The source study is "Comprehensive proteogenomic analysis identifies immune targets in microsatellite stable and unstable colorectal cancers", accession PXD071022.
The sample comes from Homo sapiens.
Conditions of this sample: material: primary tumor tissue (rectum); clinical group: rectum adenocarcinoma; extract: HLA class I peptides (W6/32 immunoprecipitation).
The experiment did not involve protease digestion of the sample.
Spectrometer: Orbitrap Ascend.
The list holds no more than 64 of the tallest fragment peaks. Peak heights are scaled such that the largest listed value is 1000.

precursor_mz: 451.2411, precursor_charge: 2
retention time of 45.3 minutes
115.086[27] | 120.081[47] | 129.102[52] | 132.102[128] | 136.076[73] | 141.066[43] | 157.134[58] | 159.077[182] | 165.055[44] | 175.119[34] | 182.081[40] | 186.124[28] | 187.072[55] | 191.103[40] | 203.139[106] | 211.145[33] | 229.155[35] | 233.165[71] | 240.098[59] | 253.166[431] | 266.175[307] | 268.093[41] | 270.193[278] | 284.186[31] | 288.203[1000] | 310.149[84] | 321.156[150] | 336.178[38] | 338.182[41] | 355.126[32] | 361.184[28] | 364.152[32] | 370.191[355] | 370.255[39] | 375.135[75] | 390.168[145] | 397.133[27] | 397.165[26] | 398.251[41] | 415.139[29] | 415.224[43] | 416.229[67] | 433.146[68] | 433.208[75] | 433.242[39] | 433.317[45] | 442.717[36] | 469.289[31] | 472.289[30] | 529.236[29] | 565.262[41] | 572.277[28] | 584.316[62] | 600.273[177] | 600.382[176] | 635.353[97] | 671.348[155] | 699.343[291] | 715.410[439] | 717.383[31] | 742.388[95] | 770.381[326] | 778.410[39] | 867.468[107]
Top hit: DADARAVAL
How sure: 99%
Modifications: none
Chemical formula: C37H64N12O14
Error: +1.3 ppm
Explained intensity: 33%
Bond coverage: 6 of 8
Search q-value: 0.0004
Organism: Homo sapiens
Neutral mass: 900.468 Da
Annotation: {"y1": 132.102, "a2": 159.077, "b2": 187.072, "y2": 203.139, "b4-H2O": 355.126, "int. ARAV": 398.251, "b5": 529.236, "a6": 572.277, "b6": 600.273, "y6": 600.382, "a7": 671.348, "b7": 699.343, "y7": 715.410, "a8": 742.388, "b8": 770.381}